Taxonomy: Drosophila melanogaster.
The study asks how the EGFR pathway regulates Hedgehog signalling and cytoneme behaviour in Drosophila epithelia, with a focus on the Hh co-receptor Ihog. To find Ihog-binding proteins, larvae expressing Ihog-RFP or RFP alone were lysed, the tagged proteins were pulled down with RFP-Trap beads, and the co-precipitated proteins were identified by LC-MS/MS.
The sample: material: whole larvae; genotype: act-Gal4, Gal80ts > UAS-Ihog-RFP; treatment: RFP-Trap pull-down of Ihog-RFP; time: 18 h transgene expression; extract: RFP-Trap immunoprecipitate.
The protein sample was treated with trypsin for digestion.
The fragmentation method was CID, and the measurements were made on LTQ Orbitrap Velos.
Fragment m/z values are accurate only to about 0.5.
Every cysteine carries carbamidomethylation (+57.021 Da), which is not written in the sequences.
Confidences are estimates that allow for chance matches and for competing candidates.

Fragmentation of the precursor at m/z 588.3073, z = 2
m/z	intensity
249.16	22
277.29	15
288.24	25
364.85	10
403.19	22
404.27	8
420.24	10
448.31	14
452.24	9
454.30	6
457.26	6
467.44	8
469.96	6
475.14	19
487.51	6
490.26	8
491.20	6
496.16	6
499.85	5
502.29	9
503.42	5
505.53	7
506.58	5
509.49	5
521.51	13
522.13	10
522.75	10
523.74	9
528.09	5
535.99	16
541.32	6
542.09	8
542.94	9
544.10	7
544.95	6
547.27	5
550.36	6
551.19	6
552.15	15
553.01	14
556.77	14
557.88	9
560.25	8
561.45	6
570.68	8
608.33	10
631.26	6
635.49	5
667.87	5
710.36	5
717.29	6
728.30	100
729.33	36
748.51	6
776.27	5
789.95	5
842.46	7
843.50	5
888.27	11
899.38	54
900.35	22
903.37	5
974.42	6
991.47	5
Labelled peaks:
288.24: y2 +LR
403.19: y3 +D
502.29: y4 +V
631.26: y5 +E
728.30: y6 +P
364.85: y6(2+)
842.46: y7 +N
899.38: y8 +G
277.29: b2 +YL
448.31: b4 +GN
888.27: b8
710.36: y6-H2O
249.16: a2
420.24: a4
404.27: y3+i
729.33: y6+i
900.35: y8+i
Match: YLGNPEVDLR
Confidence: secure
Mass error: +1.5 ppm
Share of listed intensity explained: 51%
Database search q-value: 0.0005